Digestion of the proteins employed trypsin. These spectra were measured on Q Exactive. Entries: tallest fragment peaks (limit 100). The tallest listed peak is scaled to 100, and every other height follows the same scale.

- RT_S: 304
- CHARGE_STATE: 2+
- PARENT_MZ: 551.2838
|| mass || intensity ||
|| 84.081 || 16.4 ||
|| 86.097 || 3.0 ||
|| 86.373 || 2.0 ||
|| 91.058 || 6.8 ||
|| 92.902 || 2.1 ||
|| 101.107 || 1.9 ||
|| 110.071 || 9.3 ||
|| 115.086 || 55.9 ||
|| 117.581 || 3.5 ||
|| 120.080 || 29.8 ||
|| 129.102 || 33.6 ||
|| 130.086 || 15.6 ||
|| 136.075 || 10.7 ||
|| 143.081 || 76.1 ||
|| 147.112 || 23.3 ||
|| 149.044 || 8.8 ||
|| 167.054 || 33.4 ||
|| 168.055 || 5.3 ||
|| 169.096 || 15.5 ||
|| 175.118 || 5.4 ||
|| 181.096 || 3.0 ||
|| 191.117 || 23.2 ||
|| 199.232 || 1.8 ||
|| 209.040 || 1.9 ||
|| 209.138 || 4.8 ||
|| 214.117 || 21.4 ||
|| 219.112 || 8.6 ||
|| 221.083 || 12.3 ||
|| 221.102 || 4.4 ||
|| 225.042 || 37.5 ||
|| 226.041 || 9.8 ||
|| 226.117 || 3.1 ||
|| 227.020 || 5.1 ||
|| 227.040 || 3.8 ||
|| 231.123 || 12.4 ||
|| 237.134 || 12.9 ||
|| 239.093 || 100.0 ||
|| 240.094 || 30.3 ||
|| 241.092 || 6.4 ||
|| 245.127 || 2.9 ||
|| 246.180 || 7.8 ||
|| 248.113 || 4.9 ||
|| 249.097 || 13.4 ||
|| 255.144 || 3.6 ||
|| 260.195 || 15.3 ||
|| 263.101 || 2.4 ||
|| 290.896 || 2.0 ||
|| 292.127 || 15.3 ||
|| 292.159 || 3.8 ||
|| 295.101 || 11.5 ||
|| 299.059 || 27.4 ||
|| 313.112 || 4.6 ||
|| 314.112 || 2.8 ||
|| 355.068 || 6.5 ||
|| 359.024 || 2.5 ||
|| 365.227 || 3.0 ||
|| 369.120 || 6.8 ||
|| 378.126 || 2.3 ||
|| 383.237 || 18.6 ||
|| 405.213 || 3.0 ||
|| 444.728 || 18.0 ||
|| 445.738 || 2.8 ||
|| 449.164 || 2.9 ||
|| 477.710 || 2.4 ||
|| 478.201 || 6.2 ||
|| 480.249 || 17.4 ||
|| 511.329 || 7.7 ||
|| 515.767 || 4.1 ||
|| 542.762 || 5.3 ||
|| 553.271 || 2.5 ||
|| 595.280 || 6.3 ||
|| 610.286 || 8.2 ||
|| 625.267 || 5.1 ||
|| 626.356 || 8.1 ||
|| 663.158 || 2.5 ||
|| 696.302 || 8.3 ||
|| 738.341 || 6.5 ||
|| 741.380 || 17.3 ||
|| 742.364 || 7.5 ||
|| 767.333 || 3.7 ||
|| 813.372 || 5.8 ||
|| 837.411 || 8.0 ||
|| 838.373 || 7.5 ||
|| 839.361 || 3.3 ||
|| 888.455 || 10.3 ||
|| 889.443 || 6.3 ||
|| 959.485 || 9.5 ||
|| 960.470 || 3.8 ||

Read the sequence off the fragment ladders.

The precursor sits at m/z 551.2838 with charge 2+, so the neutral mass is 1100.553 Da.

y series (read from the C-terminus; start 19.018, water plus a proton):
y1 147.112: +128.094 = K
y2 246.180: +99.068 = V
y3 383.237: +137.057 = H
y4 511.329: +128.092 = K
y5 626.356: +115.027 = D
y6 741.380: +115.024 = D
y7 888.455: +147.075 = F
y8 959.485: +71.030 = A
The gap from the last y ion to the whole peptide (MH+) is 142.08, which corresponds to tentatively A + A

Stepping through the b ions from the N-terminus, beginning from a proton (1.007):
b2 143.081: +142.074 = tentatively A + A
b3 214.117: +71.036 = A

So far the sequence reads [142.074 Da]AFDDKHVK, with masses in place of the unread parts.

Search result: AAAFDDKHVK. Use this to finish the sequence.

AA weighs 142.074, for the gap of 142.074.
Peptide mass: 1100.561 Da (calculated).

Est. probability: 99%
Labelled peaks: K-NH3 immonium = 84.081, K immonium = 101.107, H immonium = 110.071, a2 = 115.086, F immonium = 120.080, y1-H2O = 129.102, y1-NH3 = 130.086, b2 = 143.081, y1 = 147.112, b3 = 214.117, y2 = 246.180, y3-H2O = 365.227, internal FDD = 378.126, y3 = 383.237, y7(2+) = 444.728, internal AFDD = 449.164, y8(2+) = 480.249, y4 = 511.329, y9(2+) = 515.767, y5 = 626.356, y6 = 741.380, b8-H2O = 838.373, b8-NH3 = 839.361, y7 = 888.455, y8 = 959.485